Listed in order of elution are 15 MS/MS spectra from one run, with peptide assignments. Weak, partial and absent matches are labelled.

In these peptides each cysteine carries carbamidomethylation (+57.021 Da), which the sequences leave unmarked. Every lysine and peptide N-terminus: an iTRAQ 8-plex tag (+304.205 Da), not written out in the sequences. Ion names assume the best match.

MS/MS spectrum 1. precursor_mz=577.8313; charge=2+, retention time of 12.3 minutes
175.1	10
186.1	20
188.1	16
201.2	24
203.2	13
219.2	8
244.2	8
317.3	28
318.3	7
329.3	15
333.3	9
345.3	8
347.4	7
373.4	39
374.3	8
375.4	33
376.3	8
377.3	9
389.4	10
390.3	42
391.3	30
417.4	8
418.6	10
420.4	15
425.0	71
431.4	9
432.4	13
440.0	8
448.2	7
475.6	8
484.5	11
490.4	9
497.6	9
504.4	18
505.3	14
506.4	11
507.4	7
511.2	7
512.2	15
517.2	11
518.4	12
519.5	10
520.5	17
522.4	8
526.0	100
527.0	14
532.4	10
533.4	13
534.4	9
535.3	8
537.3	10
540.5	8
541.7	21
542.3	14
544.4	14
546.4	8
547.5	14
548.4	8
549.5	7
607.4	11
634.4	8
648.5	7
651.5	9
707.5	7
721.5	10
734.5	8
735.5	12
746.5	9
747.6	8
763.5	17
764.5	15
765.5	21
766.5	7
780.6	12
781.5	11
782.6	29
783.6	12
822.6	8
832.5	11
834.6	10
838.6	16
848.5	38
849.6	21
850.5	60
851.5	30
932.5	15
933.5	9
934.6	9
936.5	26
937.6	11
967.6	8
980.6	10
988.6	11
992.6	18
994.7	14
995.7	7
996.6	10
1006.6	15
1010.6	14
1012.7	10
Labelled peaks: no ion series assigned
Peptide matches: no peptide assigned

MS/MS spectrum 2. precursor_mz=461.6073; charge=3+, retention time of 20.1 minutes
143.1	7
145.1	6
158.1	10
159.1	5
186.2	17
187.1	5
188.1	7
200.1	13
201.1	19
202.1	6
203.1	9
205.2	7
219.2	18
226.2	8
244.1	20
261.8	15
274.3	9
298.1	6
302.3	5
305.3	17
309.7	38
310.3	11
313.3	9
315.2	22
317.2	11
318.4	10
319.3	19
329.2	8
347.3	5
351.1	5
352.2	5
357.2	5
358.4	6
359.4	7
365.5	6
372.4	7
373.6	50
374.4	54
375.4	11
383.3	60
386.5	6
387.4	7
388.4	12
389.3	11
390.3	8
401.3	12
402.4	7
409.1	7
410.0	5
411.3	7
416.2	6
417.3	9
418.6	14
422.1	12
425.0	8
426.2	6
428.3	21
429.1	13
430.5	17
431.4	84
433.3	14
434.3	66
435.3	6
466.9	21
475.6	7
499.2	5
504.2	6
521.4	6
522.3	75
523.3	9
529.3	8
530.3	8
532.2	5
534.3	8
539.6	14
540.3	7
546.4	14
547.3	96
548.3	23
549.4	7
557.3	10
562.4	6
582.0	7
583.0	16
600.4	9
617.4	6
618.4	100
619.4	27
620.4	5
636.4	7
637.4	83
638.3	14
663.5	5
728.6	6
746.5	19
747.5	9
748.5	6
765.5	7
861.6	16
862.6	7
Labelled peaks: 226.2 y1(2+), 522.3 y2, 261.8 y2(2+), 637.4 y3, 319.3 y3(2+), 765.5 y4, 383.3 y4(2+), 434.3 b1, 547.3 b2, 618.4 b3, 309.7 b3(2+), 746.5 b4, 373.6 b4(2+), 861.6 b5, 431.4 b5(2+), 433.3 y1-H2O, 529.3 b2-H2O, 600.4 b3-H2O, 435.3 b1+i, 523.3 y2+i, 548.3 b2+i, 638.3 y3+i, 747.5 b4+i, 862.6 b5+i
Peptide matches:
- ELAQDAK (99%)
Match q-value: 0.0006

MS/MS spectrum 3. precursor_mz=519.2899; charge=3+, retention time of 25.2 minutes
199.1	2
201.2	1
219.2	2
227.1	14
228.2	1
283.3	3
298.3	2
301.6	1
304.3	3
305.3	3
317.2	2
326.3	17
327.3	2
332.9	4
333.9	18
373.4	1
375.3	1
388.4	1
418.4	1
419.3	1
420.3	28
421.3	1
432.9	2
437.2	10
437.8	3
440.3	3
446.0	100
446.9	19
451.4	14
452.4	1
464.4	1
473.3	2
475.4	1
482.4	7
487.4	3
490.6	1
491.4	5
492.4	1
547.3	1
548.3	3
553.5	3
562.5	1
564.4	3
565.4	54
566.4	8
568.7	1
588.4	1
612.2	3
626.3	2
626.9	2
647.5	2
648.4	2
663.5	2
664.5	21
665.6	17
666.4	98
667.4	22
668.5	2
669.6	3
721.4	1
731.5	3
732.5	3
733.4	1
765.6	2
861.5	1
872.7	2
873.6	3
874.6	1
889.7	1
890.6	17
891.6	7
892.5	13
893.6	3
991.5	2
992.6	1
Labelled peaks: 451.4 y1, 565.4 y2, 283.3 y2(2+), 664.5 y3, 332.9 y3(2+), 890.6 y5, 446.0 y5(2+), 420.3 b1, 666.4 b3, 333.9 b3(2+), 892.5 b5, 991.5 b6, 553.5 b7(2+), 548.3 y2-NH3, 647.5 y3-NH3, 487.4 b6-H2O(2+), 491.4 a2, 421.3 b1+i, 452.4 y1+i, 566.4 y2+i, 667.4 b3+i, 891.6 y5+i, 893.6 b5+i, 992.6 b6+i
Peptide matches:
- DVM[+15.9949]PEVNK (98%)
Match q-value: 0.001

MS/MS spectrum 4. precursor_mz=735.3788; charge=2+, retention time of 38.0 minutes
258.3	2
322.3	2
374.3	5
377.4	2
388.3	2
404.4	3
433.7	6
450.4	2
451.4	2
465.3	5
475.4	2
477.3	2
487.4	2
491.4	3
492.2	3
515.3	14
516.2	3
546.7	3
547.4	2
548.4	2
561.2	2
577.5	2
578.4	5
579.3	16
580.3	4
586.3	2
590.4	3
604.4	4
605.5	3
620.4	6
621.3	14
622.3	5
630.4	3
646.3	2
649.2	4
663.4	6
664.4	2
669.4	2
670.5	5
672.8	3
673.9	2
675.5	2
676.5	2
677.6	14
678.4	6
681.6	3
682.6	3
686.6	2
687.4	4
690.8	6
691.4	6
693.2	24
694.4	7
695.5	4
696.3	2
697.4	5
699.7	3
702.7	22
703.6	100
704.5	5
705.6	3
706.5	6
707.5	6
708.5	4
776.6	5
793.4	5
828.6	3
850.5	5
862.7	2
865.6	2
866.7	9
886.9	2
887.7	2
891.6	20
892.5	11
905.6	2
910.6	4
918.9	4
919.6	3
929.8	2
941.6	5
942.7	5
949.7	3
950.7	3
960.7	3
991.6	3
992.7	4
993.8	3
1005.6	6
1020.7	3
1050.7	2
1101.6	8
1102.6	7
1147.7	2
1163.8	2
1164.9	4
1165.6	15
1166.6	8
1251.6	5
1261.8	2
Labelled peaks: 450.4 y3, 579.3 y4, 793.4 y6, 892.5 y7, 1005.6 y8, 465.3 b1, 578.4 b2, 677.6 b3, 776.6 b4, 891.6 b5, 1020.7 b6, 580.3 y4+i, 678.4 b3+i
Peptide matches:
- CLVVDEM[+15.9949]QR (45%)

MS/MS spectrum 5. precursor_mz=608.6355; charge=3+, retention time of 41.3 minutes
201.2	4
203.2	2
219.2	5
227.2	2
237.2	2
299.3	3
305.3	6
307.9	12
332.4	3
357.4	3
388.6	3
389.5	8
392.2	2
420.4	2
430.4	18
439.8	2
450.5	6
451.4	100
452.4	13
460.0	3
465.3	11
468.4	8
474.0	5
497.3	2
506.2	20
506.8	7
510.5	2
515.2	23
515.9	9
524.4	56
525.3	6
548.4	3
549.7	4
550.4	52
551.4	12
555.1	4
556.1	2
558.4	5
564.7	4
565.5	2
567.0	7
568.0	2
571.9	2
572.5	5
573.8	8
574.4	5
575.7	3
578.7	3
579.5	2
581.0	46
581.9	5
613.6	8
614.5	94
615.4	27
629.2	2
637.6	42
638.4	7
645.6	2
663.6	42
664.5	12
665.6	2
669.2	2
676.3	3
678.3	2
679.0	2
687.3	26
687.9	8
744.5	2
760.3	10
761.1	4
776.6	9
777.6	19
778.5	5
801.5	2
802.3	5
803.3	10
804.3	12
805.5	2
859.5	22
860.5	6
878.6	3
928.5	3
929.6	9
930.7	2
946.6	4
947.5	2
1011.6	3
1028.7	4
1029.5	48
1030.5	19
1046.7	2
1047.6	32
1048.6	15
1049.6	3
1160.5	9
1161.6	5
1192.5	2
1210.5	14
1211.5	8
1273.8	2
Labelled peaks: 451.4 y1, 614.5 y2, 307.9 y2(2+), 777.6 y3, 878.6 y4, 439.8 y4(2+), 468.4 b1, 744.5 b3, 859.5 b4, 430.4 b4(2+), 946.6 b5, 1047.6 b6, 524.4 b6(2+), 1210.5 b7, 687.3 b8(2+), 928.5 b5-H2O, 1029.5 b6-H2O, 452.4 y1+i, 778.5 y3+i, 860.5 b4+i, 947.5 b5+i, 1030.5 b6-H2O+i, 1048.6 b6+i, 1211.5 b7+i
Peptide matches:
- YM[+15.9949]EDSTYYK (99%)
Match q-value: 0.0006

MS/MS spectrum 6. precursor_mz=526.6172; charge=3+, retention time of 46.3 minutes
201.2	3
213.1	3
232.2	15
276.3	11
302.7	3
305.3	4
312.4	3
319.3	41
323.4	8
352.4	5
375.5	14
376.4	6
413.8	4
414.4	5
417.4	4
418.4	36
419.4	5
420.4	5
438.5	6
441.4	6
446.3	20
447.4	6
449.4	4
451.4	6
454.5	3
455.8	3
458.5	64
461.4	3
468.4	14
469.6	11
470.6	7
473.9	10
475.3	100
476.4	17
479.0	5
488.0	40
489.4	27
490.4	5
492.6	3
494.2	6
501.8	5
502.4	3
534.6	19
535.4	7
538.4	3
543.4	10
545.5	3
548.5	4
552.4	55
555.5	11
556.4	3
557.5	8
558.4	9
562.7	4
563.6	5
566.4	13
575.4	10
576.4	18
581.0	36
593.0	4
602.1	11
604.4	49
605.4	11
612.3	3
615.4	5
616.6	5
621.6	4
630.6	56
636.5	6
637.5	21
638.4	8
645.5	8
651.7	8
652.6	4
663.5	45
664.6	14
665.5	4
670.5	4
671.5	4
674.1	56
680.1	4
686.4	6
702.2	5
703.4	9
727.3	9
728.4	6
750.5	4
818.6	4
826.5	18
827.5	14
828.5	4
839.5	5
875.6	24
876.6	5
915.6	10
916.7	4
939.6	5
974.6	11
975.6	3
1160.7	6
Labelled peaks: no ion series assigned
Peptide matches: unknown

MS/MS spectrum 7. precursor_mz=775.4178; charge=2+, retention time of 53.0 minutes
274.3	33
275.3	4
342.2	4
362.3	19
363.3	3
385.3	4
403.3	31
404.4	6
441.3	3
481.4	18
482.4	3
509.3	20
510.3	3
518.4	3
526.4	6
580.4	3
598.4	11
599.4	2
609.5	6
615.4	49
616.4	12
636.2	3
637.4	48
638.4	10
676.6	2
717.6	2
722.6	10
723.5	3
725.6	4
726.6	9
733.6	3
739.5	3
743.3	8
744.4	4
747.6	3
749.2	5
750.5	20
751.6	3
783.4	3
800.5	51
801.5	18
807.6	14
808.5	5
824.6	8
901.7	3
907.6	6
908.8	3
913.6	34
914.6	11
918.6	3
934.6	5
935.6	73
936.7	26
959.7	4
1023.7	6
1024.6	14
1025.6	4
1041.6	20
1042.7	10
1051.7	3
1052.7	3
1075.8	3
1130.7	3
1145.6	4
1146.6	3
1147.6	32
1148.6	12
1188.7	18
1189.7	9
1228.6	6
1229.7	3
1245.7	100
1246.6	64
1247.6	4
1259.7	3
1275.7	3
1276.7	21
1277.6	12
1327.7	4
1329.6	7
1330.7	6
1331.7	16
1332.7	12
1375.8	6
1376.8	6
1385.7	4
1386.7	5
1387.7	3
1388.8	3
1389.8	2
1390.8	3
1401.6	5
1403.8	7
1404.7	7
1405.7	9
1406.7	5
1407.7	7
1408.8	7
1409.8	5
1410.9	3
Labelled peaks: 274.3 y2, 403.3 y3, 518.4 y4, 615.4 y5, 743.3 y6, 800.5 y7, 913.6 y8, 1041.6 y9, 1188.7 y10, 362.3 b1, 509.3 b2, 637.4 b3, 750.5 b4, 807.6 b5, 935.6 b6, 1147.6 b8, 1276.7 b9, 1375.8 b10, 385.3 y3-H2O, 598.4 y5-NH3, 783.4 y7-NH3, 1024.6 y9-NH3, 733.6 b4-NH3, 918.6 b6-NH3, 1130.7 b8-NH3, 1259.7 b9-NH3, 481.4 a2, 609.5 a3, 722.6 a4, 907.6 a6, 363.3 b1+i, 404.4 y3+i, 510.3 b2+i, 599.4 y5-NH3+i, 616.4 y5+i, 638.4 b3+i, 744.4 y6+i, 751.6 b4+i, 801.5 y7+i, 808.5 b5+i, 914.6 y8+i, 936.7 b6+i, 1025.6 y9-NH3+i, 1042.7 y9+i, 1148.6 b8+i, 1189.7 y10+i, 1277.6 b9+i, 1376.8 b10+i
Peptide matches:
- GFQLGQPDEVR (99%)
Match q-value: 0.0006

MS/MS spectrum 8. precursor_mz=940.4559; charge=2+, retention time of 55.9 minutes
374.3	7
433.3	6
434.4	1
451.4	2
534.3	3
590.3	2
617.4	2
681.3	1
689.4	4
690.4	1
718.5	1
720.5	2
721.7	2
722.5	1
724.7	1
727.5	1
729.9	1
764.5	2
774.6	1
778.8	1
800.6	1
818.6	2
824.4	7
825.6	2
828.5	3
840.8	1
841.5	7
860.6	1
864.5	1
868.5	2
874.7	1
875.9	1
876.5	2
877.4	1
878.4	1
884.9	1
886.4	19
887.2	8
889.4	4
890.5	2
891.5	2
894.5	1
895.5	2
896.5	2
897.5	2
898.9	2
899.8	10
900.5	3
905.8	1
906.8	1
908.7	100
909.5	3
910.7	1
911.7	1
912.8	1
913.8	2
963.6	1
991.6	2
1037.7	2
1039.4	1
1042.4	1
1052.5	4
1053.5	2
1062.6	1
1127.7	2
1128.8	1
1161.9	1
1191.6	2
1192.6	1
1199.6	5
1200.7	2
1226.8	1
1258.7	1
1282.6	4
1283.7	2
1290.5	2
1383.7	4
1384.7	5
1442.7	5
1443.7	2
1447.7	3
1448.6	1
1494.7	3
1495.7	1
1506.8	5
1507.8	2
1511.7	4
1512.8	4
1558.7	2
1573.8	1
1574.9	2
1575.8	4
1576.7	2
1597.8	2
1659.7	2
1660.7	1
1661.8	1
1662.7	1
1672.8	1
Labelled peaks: 374.3 y3, 590.3 y5, 689.4 y6, 889.4 y8, 1052.5 y9, 1199.6 y10, 1447.7 y12, 433.3 b1, 534.3 b2, 828.5 b4, 1191.6 b7, 1506.8 b10, 434.4 b1+i, 690.4 y6+i, 890.5 y8+i, 1053.5 y9+i, 1192.6 b7+i, 1200.7 y10+i, 1448.6 y12+i, 1507.8 b10+i
Peptide matches:
- QTM[+15.9949]FYAEVTDAQR (90%)
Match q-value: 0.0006

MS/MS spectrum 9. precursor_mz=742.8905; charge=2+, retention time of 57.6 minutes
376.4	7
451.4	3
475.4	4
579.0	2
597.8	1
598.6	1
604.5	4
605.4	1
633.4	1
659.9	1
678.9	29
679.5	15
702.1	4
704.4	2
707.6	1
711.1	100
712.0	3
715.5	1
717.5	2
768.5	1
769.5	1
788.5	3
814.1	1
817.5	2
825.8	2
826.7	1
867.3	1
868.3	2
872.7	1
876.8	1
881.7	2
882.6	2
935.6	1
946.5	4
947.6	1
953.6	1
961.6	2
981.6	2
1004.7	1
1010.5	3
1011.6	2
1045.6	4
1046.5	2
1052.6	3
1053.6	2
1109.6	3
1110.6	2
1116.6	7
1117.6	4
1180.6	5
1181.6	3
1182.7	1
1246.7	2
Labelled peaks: 1010.5 y8, 1109.6 y9, 376.4 b1, 475.4 b2, 604.5 b3, 788.5 b5, 679.5 y5-H2O, 605.4 b3+i, 1011.6 y8+i, 1110.6 y9+i
Peptide matches:
- AVELAM[+15.9949]IM[+15.9949]DR (90%)
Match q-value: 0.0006

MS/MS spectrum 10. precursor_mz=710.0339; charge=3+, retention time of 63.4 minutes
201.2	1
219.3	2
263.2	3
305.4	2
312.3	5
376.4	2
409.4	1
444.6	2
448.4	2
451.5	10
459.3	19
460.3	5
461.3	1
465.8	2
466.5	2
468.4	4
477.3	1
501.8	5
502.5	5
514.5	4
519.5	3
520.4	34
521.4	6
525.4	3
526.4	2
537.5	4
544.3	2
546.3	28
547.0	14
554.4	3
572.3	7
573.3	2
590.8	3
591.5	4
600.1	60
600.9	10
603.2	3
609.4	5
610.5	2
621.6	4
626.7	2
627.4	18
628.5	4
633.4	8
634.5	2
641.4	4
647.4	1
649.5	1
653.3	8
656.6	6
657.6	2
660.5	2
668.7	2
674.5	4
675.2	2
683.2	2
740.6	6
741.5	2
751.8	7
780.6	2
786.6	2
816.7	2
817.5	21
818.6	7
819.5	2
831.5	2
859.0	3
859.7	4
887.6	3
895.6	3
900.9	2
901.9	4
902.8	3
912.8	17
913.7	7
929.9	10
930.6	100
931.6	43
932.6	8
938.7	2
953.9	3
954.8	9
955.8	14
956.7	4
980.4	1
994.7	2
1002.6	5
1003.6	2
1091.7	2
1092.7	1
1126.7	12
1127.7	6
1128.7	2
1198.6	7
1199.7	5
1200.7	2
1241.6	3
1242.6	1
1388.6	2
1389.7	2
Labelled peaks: no ion series assigned
Peptide matches: unidentified

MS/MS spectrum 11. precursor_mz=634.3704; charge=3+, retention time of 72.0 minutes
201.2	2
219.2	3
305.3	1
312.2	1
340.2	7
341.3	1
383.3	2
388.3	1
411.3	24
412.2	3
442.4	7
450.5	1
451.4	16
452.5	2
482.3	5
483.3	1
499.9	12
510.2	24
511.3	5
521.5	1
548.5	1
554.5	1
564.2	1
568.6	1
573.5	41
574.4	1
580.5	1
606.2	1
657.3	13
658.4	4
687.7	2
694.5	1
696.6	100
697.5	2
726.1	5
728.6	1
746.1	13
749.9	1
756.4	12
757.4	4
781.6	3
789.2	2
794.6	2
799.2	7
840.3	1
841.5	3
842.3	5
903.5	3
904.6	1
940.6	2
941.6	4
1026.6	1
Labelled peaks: no ion series assigned
Peptide matches: no confident match

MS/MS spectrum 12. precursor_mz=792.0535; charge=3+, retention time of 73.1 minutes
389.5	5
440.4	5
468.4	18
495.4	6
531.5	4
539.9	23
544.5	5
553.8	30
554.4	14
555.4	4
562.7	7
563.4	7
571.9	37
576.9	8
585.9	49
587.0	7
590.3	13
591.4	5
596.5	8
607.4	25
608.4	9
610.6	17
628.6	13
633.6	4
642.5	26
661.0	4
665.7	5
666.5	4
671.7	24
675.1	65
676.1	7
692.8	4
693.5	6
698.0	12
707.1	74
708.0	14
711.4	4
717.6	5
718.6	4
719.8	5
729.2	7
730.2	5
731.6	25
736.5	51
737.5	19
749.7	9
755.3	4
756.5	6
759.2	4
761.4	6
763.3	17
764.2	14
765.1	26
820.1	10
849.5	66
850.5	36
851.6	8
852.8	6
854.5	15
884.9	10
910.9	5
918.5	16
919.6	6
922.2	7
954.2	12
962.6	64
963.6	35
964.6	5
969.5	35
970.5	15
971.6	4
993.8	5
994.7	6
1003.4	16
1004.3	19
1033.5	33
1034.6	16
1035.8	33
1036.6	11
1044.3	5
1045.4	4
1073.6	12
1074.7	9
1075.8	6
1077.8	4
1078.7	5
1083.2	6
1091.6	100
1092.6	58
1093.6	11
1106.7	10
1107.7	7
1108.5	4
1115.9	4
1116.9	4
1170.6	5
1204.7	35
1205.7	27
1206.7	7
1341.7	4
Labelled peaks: no ion series assigned
Peptide matches: none found

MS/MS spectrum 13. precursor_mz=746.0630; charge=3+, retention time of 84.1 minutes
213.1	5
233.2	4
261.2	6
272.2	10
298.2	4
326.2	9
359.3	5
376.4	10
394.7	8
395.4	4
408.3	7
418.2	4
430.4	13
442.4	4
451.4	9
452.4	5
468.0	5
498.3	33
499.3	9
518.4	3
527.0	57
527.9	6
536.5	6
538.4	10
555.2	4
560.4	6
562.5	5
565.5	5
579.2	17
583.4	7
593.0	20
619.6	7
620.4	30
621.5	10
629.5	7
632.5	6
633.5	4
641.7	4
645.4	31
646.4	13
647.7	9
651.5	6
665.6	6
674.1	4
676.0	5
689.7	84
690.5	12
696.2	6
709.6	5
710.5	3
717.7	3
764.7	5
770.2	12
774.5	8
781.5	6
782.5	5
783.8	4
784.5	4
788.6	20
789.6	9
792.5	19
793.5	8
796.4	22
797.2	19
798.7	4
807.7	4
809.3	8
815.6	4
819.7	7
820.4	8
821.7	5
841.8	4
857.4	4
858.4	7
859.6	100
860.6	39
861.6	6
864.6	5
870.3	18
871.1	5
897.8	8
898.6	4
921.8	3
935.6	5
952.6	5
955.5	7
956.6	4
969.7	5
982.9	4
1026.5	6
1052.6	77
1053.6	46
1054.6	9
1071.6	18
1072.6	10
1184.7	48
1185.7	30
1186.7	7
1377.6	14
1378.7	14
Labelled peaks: 272.2 y2, 498.3 y4, 645.4 y5, 792.5 y6, 955.5 y7, 1052.6 y8, 527.0 y8(2+), 583.4 y9(2+), 1377.6 y11, 689.7 y11(2+), 376.4 b1, 620.4 b3, 788.6 b5, 859.6 b6, 430.4 b6(2+), 1071.6 b8, 1184.7 b9, 593.0 b9(2+), 796.4 b12(2+), 870.3 b13(2+), 499.3 y4+i, 621.5 b3+i, 646.4 y5+i, 789.6 b5+i, 793.5 y6+i, 860.6 b6+i, 1053.6 y8+i, 1072.6 b8+i, 1185.7 b9+i, 1378.7 y11+i
Peptide matches:
- APFPAAPDIPYFFPEPR (99%)
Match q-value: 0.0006

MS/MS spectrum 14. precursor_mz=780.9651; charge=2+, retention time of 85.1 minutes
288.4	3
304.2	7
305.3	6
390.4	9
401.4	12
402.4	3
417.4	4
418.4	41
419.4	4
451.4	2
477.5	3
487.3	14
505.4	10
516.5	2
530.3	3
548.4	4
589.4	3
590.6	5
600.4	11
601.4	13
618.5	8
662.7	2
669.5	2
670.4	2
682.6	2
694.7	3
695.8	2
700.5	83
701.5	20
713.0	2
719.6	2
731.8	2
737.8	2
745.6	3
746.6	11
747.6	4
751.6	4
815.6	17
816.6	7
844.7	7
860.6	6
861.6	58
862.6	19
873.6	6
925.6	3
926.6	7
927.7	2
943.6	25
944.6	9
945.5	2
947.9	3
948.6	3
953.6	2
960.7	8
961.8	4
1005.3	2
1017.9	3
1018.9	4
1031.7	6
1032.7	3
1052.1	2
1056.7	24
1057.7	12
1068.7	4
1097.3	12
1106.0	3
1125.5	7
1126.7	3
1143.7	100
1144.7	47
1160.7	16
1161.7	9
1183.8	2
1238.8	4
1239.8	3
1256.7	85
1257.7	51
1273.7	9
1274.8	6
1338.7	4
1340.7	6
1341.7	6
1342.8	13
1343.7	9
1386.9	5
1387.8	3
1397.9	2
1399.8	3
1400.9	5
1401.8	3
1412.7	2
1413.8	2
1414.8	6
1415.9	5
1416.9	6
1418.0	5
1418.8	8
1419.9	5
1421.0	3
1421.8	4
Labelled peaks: 288.4 y2, 401.4 y3, 530.3 y4, 601.4 y5, 700.5 y6, 815.6 y7, 943.6 y8, 1056.7 y9, 1143.7 y10, 418.4 b1, 505.4 b2, 618.5 b3, 746.6 b4, 861.6 b5, 960.7 b6, 1031.7 b7, 1160.7 b8, 1273.7 b9, 1386.9 b10, 682.6 y6-H2O, 925.6 y8-H2O, 926.6 y8-NH3, 487.3 b2-H2O, 600.4 b3-H2O, 1256.7 b9-NH3, 390.4 a1, 477.5 a2, 590.6 a3, 402.4 y3+i, 419.4 b1+i, 701.5 y6+i, 747.6 b4+i, 816.6 y7+i, 862.6 b5+i, 927.7 y8-NH3+i, 944.6 y8+i, 961.8 b6+i, 1032.7 b7+i, 1057.7 y9+i, 1144.7 y10+i, 1161.7 b8+i, 1257.7 b9-NH3+i, 1274.8 b9+i, 1387.8 b10+i
Peptide matches:
- LSLQDVAELLR (99%)
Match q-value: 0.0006

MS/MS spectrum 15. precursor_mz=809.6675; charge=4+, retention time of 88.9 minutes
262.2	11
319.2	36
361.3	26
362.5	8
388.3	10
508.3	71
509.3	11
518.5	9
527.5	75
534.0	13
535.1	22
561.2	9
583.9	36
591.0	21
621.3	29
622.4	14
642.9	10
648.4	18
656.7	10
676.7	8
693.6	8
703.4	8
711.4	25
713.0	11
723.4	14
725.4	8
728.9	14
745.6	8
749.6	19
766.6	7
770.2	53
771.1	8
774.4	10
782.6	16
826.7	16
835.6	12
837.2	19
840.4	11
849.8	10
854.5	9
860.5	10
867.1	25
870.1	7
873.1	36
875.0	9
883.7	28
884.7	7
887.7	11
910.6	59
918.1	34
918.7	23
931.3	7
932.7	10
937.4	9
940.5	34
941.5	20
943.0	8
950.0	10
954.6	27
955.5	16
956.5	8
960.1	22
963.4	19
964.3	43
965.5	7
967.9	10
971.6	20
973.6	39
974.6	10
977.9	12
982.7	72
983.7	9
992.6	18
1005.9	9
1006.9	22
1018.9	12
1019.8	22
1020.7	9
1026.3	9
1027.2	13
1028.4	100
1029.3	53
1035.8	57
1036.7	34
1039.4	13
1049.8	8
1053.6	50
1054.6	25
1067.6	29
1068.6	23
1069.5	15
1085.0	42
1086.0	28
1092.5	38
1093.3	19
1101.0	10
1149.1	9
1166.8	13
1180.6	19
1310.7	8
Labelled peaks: no ion series assigned
Peptide matches: unassigned

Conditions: The biological material was derived from Rattus rattus. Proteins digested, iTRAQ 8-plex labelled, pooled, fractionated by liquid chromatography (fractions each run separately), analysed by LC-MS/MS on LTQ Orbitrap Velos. Recorded for this sample: material: INS-1E insulinoma cells; strain: INS-1E. Proteins were digested with trypsin. Fragmentation was carried out by CID, with LTQ Orbitrap Velos as the instrument. The fragment scans are low resolution (about ±0.5 m/z).